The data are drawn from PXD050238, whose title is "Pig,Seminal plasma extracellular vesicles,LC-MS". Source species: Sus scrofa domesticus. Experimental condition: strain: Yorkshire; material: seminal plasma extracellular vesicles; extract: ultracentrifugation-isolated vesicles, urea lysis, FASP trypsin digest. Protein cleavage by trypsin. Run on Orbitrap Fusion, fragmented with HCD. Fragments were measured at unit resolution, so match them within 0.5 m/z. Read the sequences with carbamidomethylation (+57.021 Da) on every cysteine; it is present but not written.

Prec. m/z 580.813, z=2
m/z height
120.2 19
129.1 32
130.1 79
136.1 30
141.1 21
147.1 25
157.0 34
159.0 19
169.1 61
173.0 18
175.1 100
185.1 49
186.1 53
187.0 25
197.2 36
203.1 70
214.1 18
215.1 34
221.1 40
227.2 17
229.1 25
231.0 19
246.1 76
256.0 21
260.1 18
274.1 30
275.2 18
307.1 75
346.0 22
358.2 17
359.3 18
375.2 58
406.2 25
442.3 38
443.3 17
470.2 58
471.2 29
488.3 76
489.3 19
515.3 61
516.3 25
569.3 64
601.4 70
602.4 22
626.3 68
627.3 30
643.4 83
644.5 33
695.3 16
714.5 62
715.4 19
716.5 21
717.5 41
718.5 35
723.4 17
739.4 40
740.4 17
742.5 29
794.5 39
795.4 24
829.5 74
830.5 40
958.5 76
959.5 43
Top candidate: TTEDLILEAR
Match probability: 99%
Elemental formula: C49H85N13O19
Matched intensity: 36%
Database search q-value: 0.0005
Interpreted peaks: [(175.1, "y1 or a2"), (185.1, "b2-H2O"), (203.1, "b2"), (229.1, "y2-NH3"), (246.1, "y2"), (358.2, "y3-NH3 or y6^2"), (375.2, "y3"), (488.3, "y4"), (489.3, "y4 isotope"), (601.4, "y5"), (602.4, "y5 isotope"), (714.5, "y6"), (715.4, "y6 isotope"), (829.5, "y7"), (830.5, "y7 isotope"), (958.5, "y8"), (959.5, "y8 isotope")]